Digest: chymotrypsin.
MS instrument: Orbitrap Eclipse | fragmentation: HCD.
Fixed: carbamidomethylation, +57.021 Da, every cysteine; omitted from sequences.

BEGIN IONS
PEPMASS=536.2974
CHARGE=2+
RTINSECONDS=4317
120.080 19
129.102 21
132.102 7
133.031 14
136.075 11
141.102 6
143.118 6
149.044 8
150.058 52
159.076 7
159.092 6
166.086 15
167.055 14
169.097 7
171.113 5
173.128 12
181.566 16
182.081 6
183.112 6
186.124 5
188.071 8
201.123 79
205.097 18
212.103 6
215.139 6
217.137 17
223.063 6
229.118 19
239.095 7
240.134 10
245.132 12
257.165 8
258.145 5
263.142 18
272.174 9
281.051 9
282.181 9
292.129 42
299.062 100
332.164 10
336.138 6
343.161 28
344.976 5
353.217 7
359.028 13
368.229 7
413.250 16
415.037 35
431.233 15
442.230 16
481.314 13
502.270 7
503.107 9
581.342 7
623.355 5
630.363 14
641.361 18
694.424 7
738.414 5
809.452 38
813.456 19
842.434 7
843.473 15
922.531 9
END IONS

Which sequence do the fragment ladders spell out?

The precursor appears at m/z 536.2974 with charge 2+; its neutral mass is 1070.580 Da.

y series read C-terminus first; origin at water plus a proton (19.018):
y1 150.058: +131.040 = M
y2 263.142: +113.084 = L/I
y4 431.233: +168.091 = possibly A + P
y5 502.270: +71.037 = A
y6 630.363: +128.093 = K
y8 843.473: +213.110 = possibly G + R, or N + V
Final y -> MH+: 228.11 = possibly D + L/I, or E + V

Reading the b ions from the N-terminus, with a proton (1.007) as the start:
b2 229.118: +228.111 = possibly D + L/I, or E + V, or M + P
b3 343.161: +114.043 = N
b4 442.230: +99.069 = V
b6 641.361: +199.131 = possibly A + K
b7 738.414: +97.053 = P
b8 809.452: +71.038 = A
b9 922.531: +113.079 = L/I
MH+ minus water minus the last b ion: 131.05 = M

Reading, N- to C-terminus: {228.111}NVKAPALM (unresolved stretches are given as masses). L stands for leucine or isoleucine, which have the same mass.

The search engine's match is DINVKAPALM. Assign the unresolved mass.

Gap 228.111 -> DI (228.111)
Peptide mass: 1070.579 Da (calculated).

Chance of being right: 0.99
Ions assigned: y1 = 150.058; y2 = 263.142; y4 = 431.233; y5 = 502.270; y6 = 630.363; y8 = 843.473; b2 = 229.118; b3 = 343.161; b4 = 442.230; b6 = 641.361; b7 = 738.414; b8 = 809.452; b9 = 922.531; y2-H2O = 245.132; b6-H2O = 623.355; a2 = 201.123; APA internal = 240.134; PAL internal = 282.181; APAL internal = 353.217; KAPA internal = 368.229; NVKA internal = 413.250